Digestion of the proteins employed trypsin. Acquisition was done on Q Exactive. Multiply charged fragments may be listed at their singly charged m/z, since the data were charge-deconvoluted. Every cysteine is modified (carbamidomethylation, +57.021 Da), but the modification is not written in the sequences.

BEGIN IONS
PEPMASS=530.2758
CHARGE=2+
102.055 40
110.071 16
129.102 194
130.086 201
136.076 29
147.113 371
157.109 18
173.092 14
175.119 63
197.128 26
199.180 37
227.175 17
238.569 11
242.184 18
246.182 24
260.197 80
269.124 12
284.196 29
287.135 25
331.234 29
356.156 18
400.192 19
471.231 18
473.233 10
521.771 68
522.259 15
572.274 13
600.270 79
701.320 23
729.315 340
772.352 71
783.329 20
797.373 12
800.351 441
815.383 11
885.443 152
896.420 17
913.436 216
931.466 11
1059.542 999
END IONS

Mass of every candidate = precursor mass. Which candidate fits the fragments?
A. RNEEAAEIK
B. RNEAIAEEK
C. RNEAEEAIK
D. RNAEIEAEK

Candidate C, RNEAEEAIK. How many b and y ions does each candidate match? 6 for A, 4 for B, 9 for C and 3 for D.

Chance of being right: 99%
Peak assignments: imm E = 102.055, y1-18 = 129.102, y1-17 = 130.086, y1 = 147.113, y2-18 = 242.184, y2 = 260.197, y3 = 331.234, b6-18^2 = 356.156, b3 = 400.192, b4 = 471.231, a5 = 572.274, b5 = 600.270, a6 = 701.320, b6 = 729.315, a7 = 772.352, b7-17 = 783.329, b7 = 800.351, a8 = 885.443, b8 = 913.436, precursor = 1059.542